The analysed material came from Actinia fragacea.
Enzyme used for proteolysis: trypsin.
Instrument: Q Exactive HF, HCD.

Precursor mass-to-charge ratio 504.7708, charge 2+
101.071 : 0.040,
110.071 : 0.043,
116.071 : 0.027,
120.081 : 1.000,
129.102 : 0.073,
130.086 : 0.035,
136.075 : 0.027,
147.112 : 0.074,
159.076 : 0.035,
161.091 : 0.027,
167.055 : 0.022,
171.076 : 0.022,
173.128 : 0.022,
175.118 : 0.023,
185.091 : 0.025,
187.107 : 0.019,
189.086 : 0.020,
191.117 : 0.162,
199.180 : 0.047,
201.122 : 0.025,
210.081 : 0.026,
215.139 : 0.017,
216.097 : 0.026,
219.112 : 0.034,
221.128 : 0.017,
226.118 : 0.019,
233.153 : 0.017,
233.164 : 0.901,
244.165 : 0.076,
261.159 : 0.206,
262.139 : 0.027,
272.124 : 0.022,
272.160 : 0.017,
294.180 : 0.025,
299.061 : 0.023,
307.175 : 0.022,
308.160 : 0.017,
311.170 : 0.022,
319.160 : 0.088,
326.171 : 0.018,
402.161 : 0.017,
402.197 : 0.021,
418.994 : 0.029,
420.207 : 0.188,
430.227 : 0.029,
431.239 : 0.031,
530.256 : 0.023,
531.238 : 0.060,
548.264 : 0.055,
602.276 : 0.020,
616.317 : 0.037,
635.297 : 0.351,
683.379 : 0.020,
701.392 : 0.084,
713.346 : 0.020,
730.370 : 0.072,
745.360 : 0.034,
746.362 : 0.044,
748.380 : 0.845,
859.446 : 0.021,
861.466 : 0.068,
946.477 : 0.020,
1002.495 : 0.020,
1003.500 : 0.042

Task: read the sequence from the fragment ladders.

At charge 2+, a precursor m/z of 504.7708 gives a neutral mass of 1007.527 Da.

For the y series, read from the C-terminus and start from water plus a proton (19.018):
y1 147.112: +128.094 = K
y2 262.139: +115.027 = D
y3 319.160: +57.021 = G
y4 420.207: +101.047 = T
y5 548.264: +128.057 = Q
y6 635.297: +87.033 = S
y7 748.380: +113.083 = L/I
y8 861.466: +113.086 = L/I
Going from the last y ion to the whole peptide (MH+): 147.07 = F

The peptide FILSQTGDK is the match, with a theoretical mass of 1007.529 Da. The ladders do not distinguish L from I.

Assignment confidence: very high
What each peak is:
- y1, 147.112
- y2, 262.139
- y3, 319.160
- y4, 420.207
- y5, 548.264
- y6, 635.297
- y7, 748.380
- y8, 861.466
- y8^2, 431.239
- b2, 261.159
- y1-H2O, 129.102
- y1-NH3, 130.086
- y4-H2O, 402.197
- y5-H2O, 530.256
- y5-NH3, 531.238
- b7-NH3, 730.370
- a2, 233.164
- int. TG, 159.076
- int. LS-CO, 173.128
- int. LS, 201.122
- int. SQ, 216.097
- int. QTGD, 402.161
- int. LSQT, 430.227
- immonium Q, 101.071
- immonium F, 120.081